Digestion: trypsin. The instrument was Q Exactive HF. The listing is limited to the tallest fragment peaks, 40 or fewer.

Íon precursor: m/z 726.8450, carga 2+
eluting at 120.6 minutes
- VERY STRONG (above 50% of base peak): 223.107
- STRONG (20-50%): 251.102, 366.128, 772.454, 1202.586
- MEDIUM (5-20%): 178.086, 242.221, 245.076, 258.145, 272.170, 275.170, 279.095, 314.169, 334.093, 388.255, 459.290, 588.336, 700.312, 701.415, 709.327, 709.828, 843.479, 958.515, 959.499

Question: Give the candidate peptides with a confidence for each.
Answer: SYDEDAAIEALQK
Estimated confidence: 0.99

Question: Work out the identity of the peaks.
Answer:
- y2, 275.170
- y3, 388.255
- y4, 459.290
- y5, 588.336
- y6, 701.415
- y7, 772.454
- y9, 958.515
- y11, 1202.586
- b2, 251.102
- b3, 366.128
- y2-NH3, 258.145
- a2, 223.107
- int DE, 245.076
- int YD, 279.095
- int AIE, 314.169

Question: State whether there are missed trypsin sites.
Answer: The peptide contains none.

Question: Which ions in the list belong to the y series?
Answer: y2, y3, y4, y5, y6, y7, y9 and y11.

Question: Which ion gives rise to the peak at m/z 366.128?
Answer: That peak, m/z 366.128, is b3: the first 3 residues (SYD), charge 1+.